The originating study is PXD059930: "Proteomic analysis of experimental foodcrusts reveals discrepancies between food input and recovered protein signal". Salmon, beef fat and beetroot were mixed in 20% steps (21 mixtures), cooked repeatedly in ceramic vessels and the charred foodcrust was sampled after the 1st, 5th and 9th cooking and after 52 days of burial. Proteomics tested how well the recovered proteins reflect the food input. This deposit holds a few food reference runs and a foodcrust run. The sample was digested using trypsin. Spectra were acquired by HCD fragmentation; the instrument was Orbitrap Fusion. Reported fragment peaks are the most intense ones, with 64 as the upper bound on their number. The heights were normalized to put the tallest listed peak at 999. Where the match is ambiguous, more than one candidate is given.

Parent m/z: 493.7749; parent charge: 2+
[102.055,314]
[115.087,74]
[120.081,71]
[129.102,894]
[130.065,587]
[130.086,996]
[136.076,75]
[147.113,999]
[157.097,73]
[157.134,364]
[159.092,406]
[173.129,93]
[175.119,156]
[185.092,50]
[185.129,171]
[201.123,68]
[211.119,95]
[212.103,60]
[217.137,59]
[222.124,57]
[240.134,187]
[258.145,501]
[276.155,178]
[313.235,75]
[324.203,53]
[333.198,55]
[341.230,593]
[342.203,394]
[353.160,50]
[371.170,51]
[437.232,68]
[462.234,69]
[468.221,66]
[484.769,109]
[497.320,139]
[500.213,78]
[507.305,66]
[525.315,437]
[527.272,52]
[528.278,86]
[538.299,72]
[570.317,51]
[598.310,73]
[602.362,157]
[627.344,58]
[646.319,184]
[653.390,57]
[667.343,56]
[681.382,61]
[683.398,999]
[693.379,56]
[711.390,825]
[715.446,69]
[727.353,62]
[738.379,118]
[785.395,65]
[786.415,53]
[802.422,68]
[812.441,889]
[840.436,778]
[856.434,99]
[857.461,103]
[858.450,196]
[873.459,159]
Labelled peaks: 102.055 [E immonium], 129.102 [y1-H2O+], 130.086 [y1-NH3+], 147.113 [y1+], 157.097 [int(PS-CO)], 157.134 [a2+], 159.092 [W immonium], 185.092 [int(PS)], 185.129 [b2+], 258.145 [y2-H2O+], 276.155 [y2+], 313.235 [a3+], 324.203 [b3-NH3+], 341.230 [b3+], 353.160 [int(PSW-H2O)], 371.170 [int(PSW)], 437.232 [y7++], 462.234 [y3+], 484.769 [p-H2O++], 497.320 [a5+], 500.213 [int(PSWE)], 507.305 [b5-H2O+], 525.315 [b5+], 527.272 [int(RPSW)], 646.319 [y5+], 683.398 [a6+], 693.379 [b6-H2O+], 711.390 [b6+], 785.395 [y6-NH3+], 802.422 [y6+], 812.441 [a7+], 840.436 [b7+], 856.434 [y7-NH3+], 873.459 [y7+]
Sequences that fit:
1. LARPSWEK 99%
Molecular formula: C45H71N13O12 | Monoisotopic mass: 985.5345 Da | Backbone bonds with an ion: 6 of 7 | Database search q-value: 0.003 | Source protein: glutathione transferase (BVRB_8g201810, A0A0J8E0F9) | Protein positions: 199-206 | Organism: Beta vulgaris